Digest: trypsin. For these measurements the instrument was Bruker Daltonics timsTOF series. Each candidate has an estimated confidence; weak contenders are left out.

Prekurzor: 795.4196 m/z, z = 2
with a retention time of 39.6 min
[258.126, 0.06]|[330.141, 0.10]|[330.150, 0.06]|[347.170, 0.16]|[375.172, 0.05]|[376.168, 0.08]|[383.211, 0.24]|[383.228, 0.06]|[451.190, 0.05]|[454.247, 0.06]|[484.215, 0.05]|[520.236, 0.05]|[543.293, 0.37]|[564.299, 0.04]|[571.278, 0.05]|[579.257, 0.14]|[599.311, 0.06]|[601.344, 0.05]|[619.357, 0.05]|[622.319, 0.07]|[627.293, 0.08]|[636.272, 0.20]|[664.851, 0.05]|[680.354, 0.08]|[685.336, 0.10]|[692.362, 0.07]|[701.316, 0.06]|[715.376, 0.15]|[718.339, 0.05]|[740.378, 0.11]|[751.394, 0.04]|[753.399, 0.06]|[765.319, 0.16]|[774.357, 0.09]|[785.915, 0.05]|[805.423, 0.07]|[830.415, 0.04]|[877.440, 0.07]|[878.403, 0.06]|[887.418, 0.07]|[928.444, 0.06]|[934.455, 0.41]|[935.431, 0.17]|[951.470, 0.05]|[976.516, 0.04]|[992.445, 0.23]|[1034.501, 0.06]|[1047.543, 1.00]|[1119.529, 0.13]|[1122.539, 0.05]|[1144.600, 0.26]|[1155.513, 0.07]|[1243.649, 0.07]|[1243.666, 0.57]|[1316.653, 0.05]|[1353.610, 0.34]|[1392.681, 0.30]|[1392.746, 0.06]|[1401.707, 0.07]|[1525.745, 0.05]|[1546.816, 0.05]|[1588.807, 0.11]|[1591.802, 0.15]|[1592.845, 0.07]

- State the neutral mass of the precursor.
  The calculation (m/z − 1.00728) × 2 returns 1588.825 Da.

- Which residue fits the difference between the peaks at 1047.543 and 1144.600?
  Observed difference: 97.057. Matching residue: proline (P). Residue mass: 97.053.

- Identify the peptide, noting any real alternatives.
  AVHPLTGEEIPVWAA (high)

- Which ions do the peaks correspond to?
  y3 at 347.17 | internal-PVWA at 454.25 | y5 at 543.29 | b6-H2O at 601.34 | b6 at 619.36 | internal-PLTGEE at 627.29 | b13(2+) at 715.38 | b8 at 805.42 | b9 at 934.46 | b10 at 1047.54 | b11 at 1144.60 | b12 at 1243.67 | y13-H2O at 1401.71

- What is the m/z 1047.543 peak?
  m/z 1047.543 = b10; the first 10 residues (AVHPLTGEEI), charge 1+.

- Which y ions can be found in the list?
  y3 and y5.